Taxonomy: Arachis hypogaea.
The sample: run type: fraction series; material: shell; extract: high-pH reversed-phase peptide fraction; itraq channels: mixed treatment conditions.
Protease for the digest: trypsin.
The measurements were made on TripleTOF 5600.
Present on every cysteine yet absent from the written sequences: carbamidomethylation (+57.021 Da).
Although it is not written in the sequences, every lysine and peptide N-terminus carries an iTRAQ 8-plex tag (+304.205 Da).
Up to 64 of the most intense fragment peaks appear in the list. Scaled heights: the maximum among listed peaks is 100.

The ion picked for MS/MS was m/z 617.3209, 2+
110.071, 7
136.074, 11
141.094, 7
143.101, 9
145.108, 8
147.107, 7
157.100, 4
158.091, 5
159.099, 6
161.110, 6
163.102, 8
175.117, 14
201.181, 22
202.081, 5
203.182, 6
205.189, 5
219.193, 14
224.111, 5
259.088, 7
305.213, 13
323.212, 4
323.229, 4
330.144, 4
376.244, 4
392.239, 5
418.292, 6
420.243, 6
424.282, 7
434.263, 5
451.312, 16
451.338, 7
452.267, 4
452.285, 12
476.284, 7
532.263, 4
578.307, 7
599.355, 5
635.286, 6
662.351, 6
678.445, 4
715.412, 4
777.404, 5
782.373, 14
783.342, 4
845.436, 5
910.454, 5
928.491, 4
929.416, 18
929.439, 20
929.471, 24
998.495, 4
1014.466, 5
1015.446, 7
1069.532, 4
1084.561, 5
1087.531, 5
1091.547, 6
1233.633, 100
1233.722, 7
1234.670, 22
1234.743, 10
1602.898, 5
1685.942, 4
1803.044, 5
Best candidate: FFQSNMR
P(correct): 0.90
Calculated mass: 1232.6279 Da
Error: -0.5 ppm
Share of listed intensity explained: 14%
Backbone bonds with an ion: 4 of 6
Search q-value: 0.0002
Interpreted peaks:
  158.091 y1-17
  175.117 y1
  305.213 intact tag
  424.282 a1
  452.285 b1
  599.355 b2
  635.286 y5
  782.373 y6
  928.491 b5